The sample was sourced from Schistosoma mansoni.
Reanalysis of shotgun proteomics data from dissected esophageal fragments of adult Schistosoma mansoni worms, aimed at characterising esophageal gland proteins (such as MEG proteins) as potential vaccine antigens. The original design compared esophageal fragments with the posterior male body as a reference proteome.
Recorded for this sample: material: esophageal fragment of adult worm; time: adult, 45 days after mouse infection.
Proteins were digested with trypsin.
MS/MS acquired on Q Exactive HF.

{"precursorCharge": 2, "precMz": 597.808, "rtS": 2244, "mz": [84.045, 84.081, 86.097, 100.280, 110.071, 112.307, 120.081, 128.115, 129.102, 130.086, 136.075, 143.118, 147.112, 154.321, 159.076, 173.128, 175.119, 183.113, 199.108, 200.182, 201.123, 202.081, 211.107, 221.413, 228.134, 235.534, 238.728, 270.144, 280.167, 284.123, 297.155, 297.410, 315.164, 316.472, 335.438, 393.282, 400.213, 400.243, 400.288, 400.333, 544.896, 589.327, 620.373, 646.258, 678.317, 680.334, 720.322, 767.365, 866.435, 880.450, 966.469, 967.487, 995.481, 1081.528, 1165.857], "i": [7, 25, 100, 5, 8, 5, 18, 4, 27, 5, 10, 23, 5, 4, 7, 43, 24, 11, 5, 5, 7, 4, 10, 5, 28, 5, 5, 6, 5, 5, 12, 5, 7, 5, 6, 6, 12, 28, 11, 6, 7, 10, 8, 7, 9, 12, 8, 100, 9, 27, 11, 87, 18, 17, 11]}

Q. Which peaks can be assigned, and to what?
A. 767.365: y6 | 86.097: immonium L/I | 967.487: y8 | 173.128: internal SL-CO | 228.134: b2 | 880.450: y7 | 175.119: y1 | 1081.528: y9 | 297.155: b3-H2O | 680.334: y5 | 183.113: internal SL-H2O | 211.107: b2-NH3 | 136.075: immonium Y | 315.164: b3 | 201.123: internal SL | 84.045: immonium E-H2O | 202.081: internal NS

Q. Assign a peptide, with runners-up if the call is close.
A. LNSLSNEVYR
Probability correct: 0.99